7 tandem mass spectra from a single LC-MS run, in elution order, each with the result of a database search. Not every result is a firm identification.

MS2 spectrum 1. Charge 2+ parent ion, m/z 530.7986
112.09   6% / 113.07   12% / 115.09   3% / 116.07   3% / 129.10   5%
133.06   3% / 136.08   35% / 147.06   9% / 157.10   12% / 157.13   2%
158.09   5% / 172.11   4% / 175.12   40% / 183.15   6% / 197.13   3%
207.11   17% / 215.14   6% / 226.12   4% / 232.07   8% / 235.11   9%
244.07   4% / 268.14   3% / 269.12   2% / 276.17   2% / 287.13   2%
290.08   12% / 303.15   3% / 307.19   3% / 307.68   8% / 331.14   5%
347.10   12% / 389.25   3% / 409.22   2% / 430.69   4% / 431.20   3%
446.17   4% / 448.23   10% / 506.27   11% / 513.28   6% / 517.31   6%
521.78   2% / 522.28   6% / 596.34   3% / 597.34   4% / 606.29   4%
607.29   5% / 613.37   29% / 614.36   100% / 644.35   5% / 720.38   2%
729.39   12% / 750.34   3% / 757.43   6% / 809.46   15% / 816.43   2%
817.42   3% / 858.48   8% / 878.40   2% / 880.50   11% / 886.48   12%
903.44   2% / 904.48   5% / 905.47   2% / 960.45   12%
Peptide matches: {"YAGRPVIER": 0.98}
Chemical formula: C47H77N15O13
Calculated mass: 1059.5825 Da
From protein: Small ribosomal subunit protein uS8 (rpsH, Q1LI51)
Organism: Cupriavidus metallidurans
Annotated peaks:
112.09   6% "immonium R-NH3" / 113.07   12% "none" / 115.09   3% "none" / 116.07   3% "none" / 129.10   5% "none"
133.06   3% "none" / 136.08   35% "immonium Y" / 147.06   9% "none" / 157.10   12% "none" / 157.13   2% "none"
158.09   5% "y1-NH3" / 172.11   4% "none" / 175.12   40% "y1" / 183.15   6% "none" / 197.13   3% "none"
207.11   17% "a2" / 215.14   6% "none" / 226.12   4% "none" / 232.07   8% "none" / 235.11   9% "b2"
244.07   4% "none" / 268.14   3% "none" / 269.12   2% "none" / 276.17   2% "none" / 287.13   2% "y2-NH3"
290.08   12% "none" / 303.15   3% "none" / 307.19   3% "y5(2+)" / 307.68   8% "none" / 331.14   5% "none"
347.10   12% "none" / 389.25   3% "none" / 409.22   2% "none" / 430.69   4% "none" / 431.20   3% "b4-NH3"
446.17   4% "none" / 448.23   10% "b4" / 506.27   11% "none" / 513.28   6% "none" / 517.31   6% "none"
521.78   2% "none" / 522.28   6% "prec-NH3(2+)" / 596.34   3% "y5-NH3" / 597.34   4% "none" / 606.29   4% "none"
607.29   5% "none" / 613.37   29% "y5" / 614.36   100% "none" / 644.35   5% "b6" / 720.38   2% "none"
729.39   12% "none" / 750.34   3% "none" / 757.43   6% "b7" / 809.46   15% "y7-NH3" / 816.43   2% "none"
817.42   3% "none" / 858.48   8% "a8" / 878.40   2% "none" / 880.50   11% "y8-NH3" / 886.48   12% "b8"
903.44   2% "none" / 904.48   5% "none" / 905.47   2% "none" / 960.45   12% "none"

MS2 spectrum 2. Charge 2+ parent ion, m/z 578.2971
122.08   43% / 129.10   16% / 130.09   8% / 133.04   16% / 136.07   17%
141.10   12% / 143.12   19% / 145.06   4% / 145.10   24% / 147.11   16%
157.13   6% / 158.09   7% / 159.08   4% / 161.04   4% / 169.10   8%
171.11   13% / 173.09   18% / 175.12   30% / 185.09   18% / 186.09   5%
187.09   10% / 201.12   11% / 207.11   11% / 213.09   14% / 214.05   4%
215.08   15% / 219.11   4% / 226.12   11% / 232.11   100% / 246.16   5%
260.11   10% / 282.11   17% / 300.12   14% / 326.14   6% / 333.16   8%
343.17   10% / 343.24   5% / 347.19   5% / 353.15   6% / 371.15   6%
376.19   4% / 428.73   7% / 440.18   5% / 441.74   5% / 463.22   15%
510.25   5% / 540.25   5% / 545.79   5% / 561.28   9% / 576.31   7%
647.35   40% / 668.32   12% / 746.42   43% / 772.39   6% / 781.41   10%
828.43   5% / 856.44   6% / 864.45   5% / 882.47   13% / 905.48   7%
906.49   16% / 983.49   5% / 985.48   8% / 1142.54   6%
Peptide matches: {"TATTLSAYAEK": 0.95}
Chemical formula: C50H82N12O19
Calculated mass: 1154.5819 Da
From protein: Substrate-binding region of ABC-type glycine betaine transport system: QATfamily (Rmet_0800, Q1LQ90)
Organism: Cupriavidus metallidurans
Annotated peaks:
122.08   43% "none" / 129.10   16% "y1-H2O" / 130.09   8% "y1-NH3" / 133.04   16% "none" / 136.07   17% "immonium Y"
141.10   12% "none" / 143.12   19% "none" / 145.06   4% "none" / 145.10   24% "a2" / 147.11   16% "y1"
157.13   6% "none" / 158.09   7% "none" / 159.08   4% "none" / 161.04   4% "none" / 169.10   8% "none"
171.11   13% "none" / 173.09   18% "b2" / 175.12   30% "none" / 185.09   18% "none" / 186.09   5% "none"
187.09   10% "none" / 201.12   11% "none" / 207.11   11% "none" / 213.09   14% "none" / 214.05   4% "none"
215.08   15% "none" / 219.11   4% "none" / 226.12   11% "none" / 232.11   100% "none" / 246.16   5% "none"
260.11   10% "none" / 282.11   17% "none" / 300.12   14% "none" / 326.14   6% "none" / 333.16   8% "none"
343.17   10% "none" / 343.24   5% "none" / 347.19   5% "y3" / 353.15   6% "none" / 371.15   6% "none"
376.19   4% "none" / 428.73   7% "none" / 440.18   5% "none" / 441.74   5% "none" / 463.22   15% "none"
510.25   5% "y4" / 540.25   5% "none" / 545.79   5% "none" / 561.28   9% "none" / 576.31   7% "none"
647.35   40% "none" / 668.32   12% "y6" / 746.42   43% "none" / 772.39   6% "none" / 781.41   10% "y7"
828.43   5% "none" / 856.44   6% "none" / 864.45   5% "y8-H2O" / 882.47   13% "none" / 905.48   7% "none"
906.49   16% "none" / 983.49   5% "none" / 985.48   8% "none" / 1142.54   6% "none"

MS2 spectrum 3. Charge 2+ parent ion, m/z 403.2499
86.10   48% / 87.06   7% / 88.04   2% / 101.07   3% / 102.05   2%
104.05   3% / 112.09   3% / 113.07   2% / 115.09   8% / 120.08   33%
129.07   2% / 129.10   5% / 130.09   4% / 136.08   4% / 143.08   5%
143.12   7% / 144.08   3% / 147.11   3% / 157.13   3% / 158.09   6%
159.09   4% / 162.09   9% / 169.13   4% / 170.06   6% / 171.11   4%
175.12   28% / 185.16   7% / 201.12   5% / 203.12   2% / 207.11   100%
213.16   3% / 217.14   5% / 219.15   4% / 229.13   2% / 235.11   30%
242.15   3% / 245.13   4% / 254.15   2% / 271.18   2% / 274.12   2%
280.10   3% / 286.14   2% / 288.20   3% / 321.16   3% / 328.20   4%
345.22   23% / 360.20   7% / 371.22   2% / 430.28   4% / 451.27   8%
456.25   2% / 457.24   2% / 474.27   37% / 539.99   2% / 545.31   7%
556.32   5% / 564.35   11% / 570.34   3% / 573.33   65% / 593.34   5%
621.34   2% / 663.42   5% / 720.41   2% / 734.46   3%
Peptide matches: {"AAVLIYR": 0.95}
Chemical formula: C38H64N10O9
Calculated mass: 804.4858 Da
From protein: 2-C-methyl-D-erythritol 2,4-cyclodiphosphate synthase (ispF, Q1LLZ4)
Organism: Cupriavidus metallidurans
Annotated peaks:
86.10   48% "immonium L/I" / 87.06   7% "none" / 88.04   2% "none" / 101.07   3% "none" / 102.05   2% "none"
104.05   3% "none" / 112.09   3% "immonium R-NH3" / 113.07   2% "none" / 115.09   8% "a2" / 120.08   33% "none"
129.07   2% "none" / 129.10   5% "none" / 130.09   4% "none" / 136.08   4% "immonium Y" / 143.08   5% "b2"
143.12   7% "none" / 144.08   3% "none" / 147.11   3% "none" / 157.13   3% "none" / 158.09   6% "y1-NH3"
159.09   4% "none" / 162.09   9% "none" / 169.13   4% "none" / 170.06   6% "none" / 171.11   4% "none"
175.12   28% "y1" / 185.16   7% "none" / 201.12   5% "none" / 203.12   2% "none" / 207.11   100% "none"
213.16   3% "none" / 217.14   5% "none" / 219.15   4% "none" / 229.13   2% "none" / 235.11   30% "none"
242.15   3% "b3" / 245.13   4% "none" / 254.15   2% "none" / 271.18   2% "none" / 274.12   2% "none"
280.10   3% "none" / 286.14   2% "none" / 288.20   3% "none" / 321.16   3% "y2-NH3" / 328.20   4% "none"
345.22   23% "none" / 360.20   7% "none" / 371.22   2% "none" / 430.28   4% "none" / 451.27   8% "y3"
456.25   2% "none" / 457.24   2% "none" / 474.27   37% "none" / 539.99   2% "none" / 545.31   7% "none"
556.32   5% "none" / 564.35   11% "y4" / 570.34   3% "none" / 573.33   65% "none" / 593.34   5% "none"
621.34   2% "none" / 663.42   5% "y5" / 720.41   2% "none" / 734.46   3% "y6"

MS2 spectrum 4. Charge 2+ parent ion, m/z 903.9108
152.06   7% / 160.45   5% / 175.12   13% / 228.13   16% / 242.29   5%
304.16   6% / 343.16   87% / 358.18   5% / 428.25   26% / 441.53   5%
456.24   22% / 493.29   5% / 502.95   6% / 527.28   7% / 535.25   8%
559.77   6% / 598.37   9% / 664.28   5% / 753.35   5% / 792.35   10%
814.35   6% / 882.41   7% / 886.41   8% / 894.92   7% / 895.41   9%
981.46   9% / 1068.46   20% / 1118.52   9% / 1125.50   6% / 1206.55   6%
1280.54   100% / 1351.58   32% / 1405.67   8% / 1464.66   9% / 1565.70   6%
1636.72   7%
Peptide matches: {"[+57.0215]-LGDIAPDFEQESSEGR": 0.85}
Chemical formula: C75H115N21O31
Calculated mass: 1805.8068 Da
From protein: Antioxidant protein LsfA (Rmet_2654, Q1LJZ7)
Organism: Cupriavidus metallidurans
Annotated peaks:
152.06   7% "none" / 160.45   5% "none" / 175.12   13% "y1" / 228.13   16% "b2" / 242.29   5% "none"
304.16   6% "none" / 343.16   87% "b3" / 358.18   5% "none" / 428.25   26% "a4" / 441.53   5% "none"
456.24   22% "b4" / 493.29   5% "none" / 502.95   6% "none" / 527.28   7% "b5" / 535.25   8% "y5"
559.77   6% "none" / 598.37   9% "none" / 664.28   5% "y6" / 753.35   5% "none" / 792.35   10% "y7"
814.35   6% "none" / 882.41   7% "none" / 886.41   8% "none" / 894.92   7% "none" / 895.41   9% "prec-NH3(2+)"
981.46   9% "none" / 1068.46   20% "y9" / 1118.52   9% "none" / 1125.50   6% "none" / 1206.55   6% "none"
1280.54   100% "y11" / 1351.58   32% "y12" / 1405.67   8% "none" / 1464.66   9% "y13" / 1565.70   6% "none"
1636.72   7% "y15"

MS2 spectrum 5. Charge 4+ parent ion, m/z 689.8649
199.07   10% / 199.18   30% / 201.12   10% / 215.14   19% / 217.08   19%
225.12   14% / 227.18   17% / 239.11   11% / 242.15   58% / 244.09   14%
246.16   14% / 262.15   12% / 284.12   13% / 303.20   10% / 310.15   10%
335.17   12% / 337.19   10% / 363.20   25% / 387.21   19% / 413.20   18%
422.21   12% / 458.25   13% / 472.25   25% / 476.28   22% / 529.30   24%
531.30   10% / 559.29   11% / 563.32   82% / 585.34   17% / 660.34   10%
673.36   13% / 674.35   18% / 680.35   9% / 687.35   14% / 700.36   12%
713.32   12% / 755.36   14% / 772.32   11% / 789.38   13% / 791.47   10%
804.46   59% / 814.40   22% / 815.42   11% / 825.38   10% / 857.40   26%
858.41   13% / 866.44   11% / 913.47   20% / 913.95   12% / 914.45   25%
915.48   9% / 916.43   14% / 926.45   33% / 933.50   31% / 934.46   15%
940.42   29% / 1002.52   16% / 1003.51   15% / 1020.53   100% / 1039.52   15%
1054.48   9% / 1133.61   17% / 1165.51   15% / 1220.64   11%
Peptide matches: {"RGGGN[+0.9840]EEAPAPKPNALGLIVNDIPEAR": 0.70, "R[+0.9840]GGGNEEAPAPKPNALGLIVNDIPEAR": 0.05}
These differ only in where the modification sits.
Annotated peaks (top candidate):
199.07   10% "none" / 199.18   30% "none" / 201.12   10% "none" / 215.14   19% "none" / 217.08   19% "none"
225.12   14% "none" / 227.18   17% "none" / 239.11   11% "none" / 242.15   58% "internal ALG" / 244.09   14% "none"
246.16   14% "y2" / 262.15   12% "none" / 284.12   13% "none" / 303.20   10% "none" / 310.15   10% "none"
335.17   12% "none" / 337.19   10% "internal APAP" / 363.20   25% "none" / 387.21   19% "none" / 413.20   18% "none"
422.21   12% "none" / 458.25   13% "none" / 472.25   25% "y4" / 476.28   22% "none" / 529.30   24% "none"
531.30   10% "none" / 559.29   11% "none" / 563.32   82% "none" / 585.34   17% "y5" / 660.34   10% "none"
673.36   13% "none" / 674.35   18% "none" / 680.35   9% "none" / 687.35   14% "none" / 700.36   12% "y6"
713.32   12% "none" / 755.36   14% "none" / 772.32   11% "b8" / 789.38   13% "none" / 791.47   10% "none"
804.46   59% "none" / 814.40   22% "y7" / 815.42   11% "none" / 825.38   10% "none" / 857.40   26% "none"
858.41   13% "none" / 866.44   11% "none" / 913.47   20% "y8" / 913.95   12% "none" / 914.45   25% "none"
915.48   9% "none" / 916.43   14% "none" / 926.45   33% "none" / 933.50   31% "none" / 934.46   15% "none"
940.42   29% "b10" / 1002.52   16% "none" / 1003.51   15% "none" / 1020.53   100% "b21-NH3(2+)" / 1039.52   15% "none"
1054.48   9% "none" / 1133.61   17% "none" / 1165.51   15% "none" / 1220.64   11% "none"

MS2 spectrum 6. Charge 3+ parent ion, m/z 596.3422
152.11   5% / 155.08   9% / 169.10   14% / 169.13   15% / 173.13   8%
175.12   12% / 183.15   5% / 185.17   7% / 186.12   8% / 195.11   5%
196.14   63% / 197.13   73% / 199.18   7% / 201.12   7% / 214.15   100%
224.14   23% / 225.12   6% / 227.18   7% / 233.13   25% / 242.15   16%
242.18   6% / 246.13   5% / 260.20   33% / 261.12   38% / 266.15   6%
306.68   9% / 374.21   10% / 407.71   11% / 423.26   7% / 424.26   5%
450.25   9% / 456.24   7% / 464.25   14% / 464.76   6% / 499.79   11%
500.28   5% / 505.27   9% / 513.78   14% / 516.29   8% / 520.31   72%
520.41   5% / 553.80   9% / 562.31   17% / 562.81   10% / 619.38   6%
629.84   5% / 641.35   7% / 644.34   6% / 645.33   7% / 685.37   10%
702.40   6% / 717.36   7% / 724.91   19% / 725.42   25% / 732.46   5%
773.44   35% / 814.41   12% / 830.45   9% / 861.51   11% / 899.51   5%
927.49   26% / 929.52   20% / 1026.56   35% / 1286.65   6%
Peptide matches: {"QLPPASFK[+57.0215]ELVPYIK": 0.70}
Annotated peaks:
152.11   5% "none" / 155.08   9% "none" / 169.10   14% "none" / 169.13   15% "none" / 173.13   8% "none"
175.12   12% "none" / 183.15   5% "none" / 185.17   7% "none" / 186.12   8% "none" / 195.11   5% "none"
196.14   63% "none" / 197.13   73% "none" / 199.18   7% "none" / 201.12   7% "none" / 214.15   100% "a2"
224.14   23% "b2-H2O" / 225.12   6% "b2-NH3" / 227.18   7% "none" / 233.13   25% "none" / 242.15   16% "b2"
242.18   6% "none" / 246.13   5% "none" / 260.20   33% "y2" / 261.12   38% "none" / 266.15   6% "internal PPA"
306.68   9% "none" / 374.21   10% "internal PYI" / 407.71   11% "none" / 423.26   7% "y3" / 424.26   5% "none"
450.25   9% "none" / 456.24   7% "none" / 464.25   14% "none" / 464.76   6% "none" / 499.79   11% "none"
500.28   5% "none" / 505.27   9% "none" / 513.78   14% "none" / 516.29   8% "none" / 520.31   72% "y4"
520.41   5% "none" / 553.80   9% "none" / 562.31   17% "none" / 562.81   10% "none" / 619.38   6% "y5"
629.84   5% "none" / 641.35   7% "none" / 644.34   6% "none" / 645.33   7% "none" / 685.37   10% "internal PPASFK[+57.0215]"
702.40   6% "none" / 717.36   7% "internal PASFK[+57.0215]E" / 724.91   19% "y12(2+)" / 725.42   25% "y12(2+)+i" / 732.46   5% "y6"
773.44   35% "y13(2+)" / 814.41   12% "none" / 830.45   9% "none" / 861.51   11% "y7" / 899.51   5% "none"
927.49   26% "none" / 929.52   20% "none" / 1026.56   35% "none" / 1286.65   6% "none"

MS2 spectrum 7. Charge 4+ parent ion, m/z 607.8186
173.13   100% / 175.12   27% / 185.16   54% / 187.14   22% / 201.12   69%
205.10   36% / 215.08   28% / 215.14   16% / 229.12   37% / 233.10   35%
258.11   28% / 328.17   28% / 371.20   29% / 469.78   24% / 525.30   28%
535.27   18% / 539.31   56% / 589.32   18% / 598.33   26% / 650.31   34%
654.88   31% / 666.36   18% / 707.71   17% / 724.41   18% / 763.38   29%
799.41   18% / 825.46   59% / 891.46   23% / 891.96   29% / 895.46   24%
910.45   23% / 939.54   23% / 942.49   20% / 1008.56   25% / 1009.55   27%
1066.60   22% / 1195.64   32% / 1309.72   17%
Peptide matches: {"MTIVTTGSDDVIEQITK[+57.0215]HLNR": 0.75}
Annotated peaks:
173.13   100% "internal VT-CO" / 175.12   27% "y1" / 185.16   54% "none" / 187.14   22% "internal TI-CO" / 201.12   69% "internal VT"
205.10   36% "a2" / 215.08   28% "b2-H2O" / 215.14   16% "internal TI" / 229.12   37% "none" / 233.10   35% "b2"
258.11   28% "internal EQ" / 328.17   28% "b3-H2O" / 371.20   29% "internal IEQ" / 469.78   24% "y7(2+)" / 525.30   28% "y8-NH3(2+)"
535.27   18% "none" / 539.31   56% "y4" / 589.32   18% "y9-H2O(2+)" / 598.33   26% "y9(2+)" / 650.31   34% "none"
654.88   31% "y10(2+)" / 666.36   18% "none" / 707.71   17% "none" / 724.41   18% "y5" / 763.38   29% "none"
799.41   18% "none" / 825.46   59% "y6" / 891.46   23% "y15(2+)" / 891.96   29% "y15(2+)+i" / 895.46   24% "none"
910.45   23% "none" / 939.54   23% "none" / 942.49   20% "none" / 1008.56   25% "none" / 1009.55   27% "none"
1066.60   22% "y8" / 1195.64   32% "y9" / 1309.72   17% "none"

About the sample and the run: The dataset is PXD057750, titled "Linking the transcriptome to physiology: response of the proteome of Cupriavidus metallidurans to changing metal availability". Sample from Cupriavidus metallidurans CH34. Ultrasonication, ultracentrifugation into soluble and membrane fractions, SP3 digestion with trypsin/Lys-C, C18 cleanup; 180 min nanoLC gradient, Orbitrap Exploris 480 with FAIMS, label-free. Digestion of the proteins employed trypsin. Spectra were acquired by HCD fragmentation; the instrument was Orbitrap Exploris 480.